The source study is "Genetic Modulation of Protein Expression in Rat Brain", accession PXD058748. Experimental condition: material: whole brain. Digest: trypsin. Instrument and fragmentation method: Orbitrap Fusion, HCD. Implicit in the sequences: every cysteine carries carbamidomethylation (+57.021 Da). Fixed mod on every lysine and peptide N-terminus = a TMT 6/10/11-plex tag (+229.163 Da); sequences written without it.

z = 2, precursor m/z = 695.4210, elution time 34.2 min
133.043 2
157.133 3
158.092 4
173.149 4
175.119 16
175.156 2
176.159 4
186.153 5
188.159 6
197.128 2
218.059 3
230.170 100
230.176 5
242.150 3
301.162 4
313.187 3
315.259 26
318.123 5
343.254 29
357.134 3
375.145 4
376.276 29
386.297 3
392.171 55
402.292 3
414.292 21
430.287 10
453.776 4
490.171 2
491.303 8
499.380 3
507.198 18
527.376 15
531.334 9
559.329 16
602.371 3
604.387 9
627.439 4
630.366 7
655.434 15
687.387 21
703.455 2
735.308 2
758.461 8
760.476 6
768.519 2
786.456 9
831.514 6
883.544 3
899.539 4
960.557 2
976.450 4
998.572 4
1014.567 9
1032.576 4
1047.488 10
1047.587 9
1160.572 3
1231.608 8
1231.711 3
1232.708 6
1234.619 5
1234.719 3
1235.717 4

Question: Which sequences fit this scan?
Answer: LSEAGVLDK - 0.99

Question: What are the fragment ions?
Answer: tag ion = 230.170; a1 = 315.259; b1 = 343.254; y1 = 376.276; a2 = 402.292; b2 = 430.287; y2 = 491.303; a3 = 531.334; b3 = 559.329; a4 = 602.371; y3 = 604.387; b4 = 630.366; b5 = 687.387; y4 = 703.455; a6 = 758.461; y5 = 760.476; b6 = 786.456; y6 = 831.514; b7 = 899.539; y7 = 960.557; b8 = 1014.567; y8 = 1047.587
Further peaks fit a co-eluting peptide: IALQLDDGCR (2+), giving y1 = 175.119; y3 = 392.171; b2 = 414.292; y4 = 507.198; b3 = 527.376; b4 = 655.434; y6 = 735.308; b5 = 768.519; b6 = 883.544; y8 = 976.450; b7 = 998.572; y9 = 1047.488